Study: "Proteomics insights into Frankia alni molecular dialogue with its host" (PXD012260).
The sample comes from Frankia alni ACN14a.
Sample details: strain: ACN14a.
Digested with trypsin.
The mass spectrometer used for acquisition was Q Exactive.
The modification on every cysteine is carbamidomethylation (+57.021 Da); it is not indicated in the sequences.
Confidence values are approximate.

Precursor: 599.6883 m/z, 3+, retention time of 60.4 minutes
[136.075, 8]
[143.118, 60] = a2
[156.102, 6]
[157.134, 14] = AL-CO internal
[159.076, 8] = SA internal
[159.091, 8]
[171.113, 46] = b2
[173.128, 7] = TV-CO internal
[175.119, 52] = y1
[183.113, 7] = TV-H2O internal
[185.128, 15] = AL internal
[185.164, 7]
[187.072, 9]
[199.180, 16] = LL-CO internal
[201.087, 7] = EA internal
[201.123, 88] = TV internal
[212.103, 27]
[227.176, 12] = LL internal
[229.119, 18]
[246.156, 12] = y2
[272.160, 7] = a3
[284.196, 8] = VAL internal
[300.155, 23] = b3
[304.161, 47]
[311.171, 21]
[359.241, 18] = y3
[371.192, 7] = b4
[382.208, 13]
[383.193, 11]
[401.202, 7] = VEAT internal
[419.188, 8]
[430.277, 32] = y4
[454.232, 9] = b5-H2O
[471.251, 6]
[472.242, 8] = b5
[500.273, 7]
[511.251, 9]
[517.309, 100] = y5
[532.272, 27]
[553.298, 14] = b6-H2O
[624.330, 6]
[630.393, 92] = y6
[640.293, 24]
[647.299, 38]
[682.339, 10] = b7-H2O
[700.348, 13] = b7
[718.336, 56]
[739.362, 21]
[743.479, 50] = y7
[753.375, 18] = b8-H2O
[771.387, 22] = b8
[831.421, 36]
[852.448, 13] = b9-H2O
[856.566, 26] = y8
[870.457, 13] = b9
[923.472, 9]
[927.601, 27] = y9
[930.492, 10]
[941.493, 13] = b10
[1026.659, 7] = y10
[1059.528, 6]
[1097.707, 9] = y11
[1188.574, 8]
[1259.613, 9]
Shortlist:
1. AVEATVEAVALLLSALAR: 99%
Mods: none
Chemical formula: C80H141N21O25
Mass error: +1.3 ppm
Intensity explained: 66%
Bonds covered: 15 of 17
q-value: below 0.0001
Protein match: Adenylate cyclase (FRAAL6555, Q0RBK6)
Residues: 399-416
Measured neutral mass: 1796.043 Da
Probably mixed in: DIPNVAEEVLADLDER/3 at m/z 599.97, with b2 229.119, y2 304.161, y3 419.188, y4 532.272, y5 647.299, y6 718.336, b7 739.362, y7 831.421, y8 930.492, y9 1059.528, y10 1188.574, y11 1259.613